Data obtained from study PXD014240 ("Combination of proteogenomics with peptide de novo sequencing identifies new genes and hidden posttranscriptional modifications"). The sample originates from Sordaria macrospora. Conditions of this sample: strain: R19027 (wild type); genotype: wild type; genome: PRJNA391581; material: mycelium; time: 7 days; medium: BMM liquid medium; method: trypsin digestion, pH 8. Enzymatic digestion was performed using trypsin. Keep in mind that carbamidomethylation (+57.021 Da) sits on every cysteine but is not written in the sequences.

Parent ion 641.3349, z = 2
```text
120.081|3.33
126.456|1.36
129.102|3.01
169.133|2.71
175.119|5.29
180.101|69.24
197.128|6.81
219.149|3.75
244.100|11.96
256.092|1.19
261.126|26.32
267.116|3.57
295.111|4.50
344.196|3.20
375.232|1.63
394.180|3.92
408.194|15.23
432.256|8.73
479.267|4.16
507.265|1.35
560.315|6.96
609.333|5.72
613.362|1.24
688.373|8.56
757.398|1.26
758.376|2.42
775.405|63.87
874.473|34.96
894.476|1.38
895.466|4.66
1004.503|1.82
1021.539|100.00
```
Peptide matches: {"LM[Oxidation]FVSQQGSIR": 0.99}
PTMs: oxidation on M2
Calculated monoisotopic mass: 1280.6547 Da
Share of listed intensity explained: 75%
Bonds covered: 8 of 10
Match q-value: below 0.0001
From protein: HECT-type E3 ubiquitin transferase (SMACR_06263, A0A8S8ZDN5)
Marked peaks: y1+ (175.119), y3+ (375.232), y4+ (432.256), y5+ (560.315), y6+ (688.373), y7+ (775.405), y8+ (874.473), y9+ (1021.539), b2+ (261.126), b3+ (408.194), b4+ (507.265), y7-H2O+ (757.398), y7-NH3+ (758.376), b2-CH4SO+ (197.128), b3-CH4SO+ (344.196), a4+ (479.267), precursor-CH4SO++ (609.333), int. M[Oxidation]F-CO (267.116), int. M[Oxidation]F (295.111), int. M[Oxidation]FV (394.180), imm(F) (120.081)